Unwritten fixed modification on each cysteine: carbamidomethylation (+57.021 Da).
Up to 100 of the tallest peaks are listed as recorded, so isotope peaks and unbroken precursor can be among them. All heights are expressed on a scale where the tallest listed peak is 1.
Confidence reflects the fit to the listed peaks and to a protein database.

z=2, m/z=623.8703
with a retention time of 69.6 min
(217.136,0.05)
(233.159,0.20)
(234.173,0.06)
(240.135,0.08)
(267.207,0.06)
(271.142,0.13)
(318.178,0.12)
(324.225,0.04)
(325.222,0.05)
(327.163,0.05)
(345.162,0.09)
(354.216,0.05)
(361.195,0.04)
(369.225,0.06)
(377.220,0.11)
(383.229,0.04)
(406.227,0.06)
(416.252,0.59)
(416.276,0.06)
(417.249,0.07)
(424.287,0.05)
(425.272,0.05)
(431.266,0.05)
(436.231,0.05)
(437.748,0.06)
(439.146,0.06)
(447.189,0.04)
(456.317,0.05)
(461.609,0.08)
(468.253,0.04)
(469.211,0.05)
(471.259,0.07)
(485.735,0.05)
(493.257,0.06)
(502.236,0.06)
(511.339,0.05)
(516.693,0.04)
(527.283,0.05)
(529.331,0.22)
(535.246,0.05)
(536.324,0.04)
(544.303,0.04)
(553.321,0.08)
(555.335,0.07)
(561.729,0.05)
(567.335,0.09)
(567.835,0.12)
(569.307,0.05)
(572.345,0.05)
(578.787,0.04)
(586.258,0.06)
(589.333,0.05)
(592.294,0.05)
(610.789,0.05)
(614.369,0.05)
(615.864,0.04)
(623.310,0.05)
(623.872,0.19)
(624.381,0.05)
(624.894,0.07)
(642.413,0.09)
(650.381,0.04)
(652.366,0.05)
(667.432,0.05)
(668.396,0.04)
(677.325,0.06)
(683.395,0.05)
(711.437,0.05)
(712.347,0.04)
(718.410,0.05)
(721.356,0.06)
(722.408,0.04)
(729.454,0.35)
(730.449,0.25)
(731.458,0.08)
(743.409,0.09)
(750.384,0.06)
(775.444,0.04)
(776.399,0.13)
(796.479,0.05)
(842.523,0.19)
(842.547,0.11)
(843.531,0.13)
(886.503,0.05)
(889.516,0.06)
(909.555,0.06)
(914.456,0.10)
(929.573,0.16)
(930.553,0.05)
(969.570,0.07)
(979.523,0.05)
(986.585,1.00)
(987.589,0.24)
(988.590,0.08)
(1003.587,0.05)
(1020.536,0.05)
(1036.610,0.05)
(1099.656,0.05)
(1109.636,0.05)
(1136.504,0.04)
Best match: FLGSLSLLPATK [near certain]
Formula: C59H99N13O16 | Precursor mass error: -5.8 ppm | Share of listed intensity explained: 44% | Bond coverage: 8 of 11 | Protein match: Acetyl-CoA acetyltransferase, mitochondrial (ACAT1, P24752) | Residues: 55-66 | Species: Homo sapiens | Neutral mass: 1245.726 Da | Termini: one end was not made by the enzyme
Annotated peaks: a2 at 233.159 | b3 at 318.178 | int(LLP) at 324.225 | int(LPAT) at 383.229 | y4 at 416.252 | y5 at 529.331 | parent^2 at 623.872 | y6 at 642.413 | y7-H2O at 711.437 | b7 at 718.410 | y7 at 729.454 | y8 at 842.523 | y8+i at 843.531 | y9 at 929.573 | y10-NH3 at 969.570 | y10 at 986.585 | y10+i at 987.589 | y10+2i at 988.590 | y11 at 1099.656

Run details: The sample was sourced from Homo sapiens. Recorded for this sample: material: esophagogastric junction tissue. Protease used: trypsin. Instrument of acquisition: autoflex.